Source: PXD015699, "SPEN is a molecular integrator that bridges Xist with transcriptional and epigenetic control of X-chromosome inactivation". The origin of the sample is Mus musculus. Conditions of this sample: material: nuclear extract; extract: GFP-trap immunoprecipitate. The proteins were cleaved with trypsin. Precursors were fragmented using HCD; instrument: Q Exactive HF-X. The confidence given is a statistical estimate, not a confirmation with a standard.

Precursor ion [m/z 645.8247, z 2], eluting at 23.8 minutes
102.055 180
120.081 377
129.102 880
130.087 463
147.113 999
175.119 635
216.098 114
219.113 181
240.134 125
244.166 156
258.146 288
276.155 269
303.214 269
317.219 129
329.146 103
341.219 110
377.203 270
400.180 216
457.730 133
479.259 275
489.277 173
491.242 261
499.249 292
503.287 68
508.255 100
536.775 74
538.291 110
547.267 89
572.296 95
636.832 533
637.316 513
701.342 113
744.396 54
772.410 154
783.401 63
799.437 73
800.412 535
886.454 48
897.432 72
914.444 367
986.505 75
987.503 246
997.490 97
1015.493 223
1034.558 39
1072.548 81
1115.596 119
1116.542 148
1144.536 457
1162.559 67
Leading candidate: FADRGPGVNTEK
How sure: firm, 99%
Modified residues: none; Calculated monoisotopic mass: 1289.6364 Da; Error: -1.2 ppm; Explained intensity: 79%; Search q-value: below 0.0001; Precursor neutral mass: 1289.635 Da
Ion assignments: [(102.055, "Imm-E"), (120.081, "Imm-F"), (129.102, "y1-H2O"), (130.087, "y1-NH3"), (147.113, "y1"), (216.098, "int NT"), (219.113, "b2"), (258.146, "y2-H2O"), (276.155, "y2"), (377.203, "y3"), (457.730, "b9²⁺"), (479.259, "y9²⁺"), (491.242, "y4"), (499.249, "b10-H2O²⁺"), (508.255, "b10²⁺"), (536.775, "y10²⁺"), (547.267, "b5"), (572.296, "y11²⁺"), (636.832, "precursor-H2O²⁺"), (637.316, "precursor-NH3²⁺"), (701.342, "b7"), (744.396, "y7"), (772.410, "a8"), (783.401, "y8-H2O"), (800.412, "b8"), (886.454, "a9"), (897.432, "b9-NH3"), (914.444, "b9"), (987.503, "a10"), (997.490, "b10-H2O"), (1015.493, "b10"), (1072.548, "y10"), (1116.542, "a11"), (1144.536, "b11")]